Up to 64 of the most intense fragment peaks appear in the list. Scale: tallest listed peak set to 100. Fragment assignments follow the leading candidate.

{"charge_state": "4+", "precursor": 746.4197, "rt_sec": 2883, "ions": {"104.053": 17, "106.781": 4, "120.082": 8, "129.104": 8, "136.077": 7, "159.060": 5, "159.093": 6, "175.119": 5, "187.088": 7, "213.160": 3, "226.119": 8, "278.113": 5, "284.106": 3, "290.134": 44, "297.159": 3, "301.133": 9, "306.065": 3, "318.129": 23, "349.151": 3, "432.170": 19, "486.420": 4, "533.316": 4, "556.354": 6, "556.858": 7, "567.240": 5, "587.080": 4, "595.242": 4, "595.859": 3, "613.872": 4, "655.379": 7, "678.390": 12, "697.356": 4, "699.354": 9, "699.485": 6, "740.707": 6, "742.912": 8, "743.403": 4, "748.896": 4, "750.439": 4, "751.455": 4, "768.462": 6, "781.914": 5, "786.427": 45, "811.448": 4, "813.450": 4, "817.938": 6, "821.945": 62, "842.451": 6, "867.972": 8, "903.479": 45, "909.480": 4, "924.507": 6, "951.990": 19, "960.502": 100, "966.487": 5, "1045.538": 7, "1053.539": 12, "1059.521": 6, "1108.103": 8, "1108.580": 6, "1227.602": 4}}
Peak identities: 120.082 imm. F, 655.379 b6, 768.462 b7, 924.507 y17²⁺, 781.914 y14²⁺, 213.160 b2
Proposed sequence: VLTQNVLPQAALTAAQQQADALLSKFKD - tentative, 60%
Neutral mass: 2981.650 Da

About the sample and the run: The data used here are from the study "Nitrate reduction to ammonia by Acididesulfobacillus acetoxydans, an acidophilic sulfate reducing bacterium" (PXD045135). Sample source (organism): Acididesulfobacillus acetoxydans. The proteins were cleaved with trypsin. Instrument and fragmentation method: Orbitrap Exploris 480, HCD.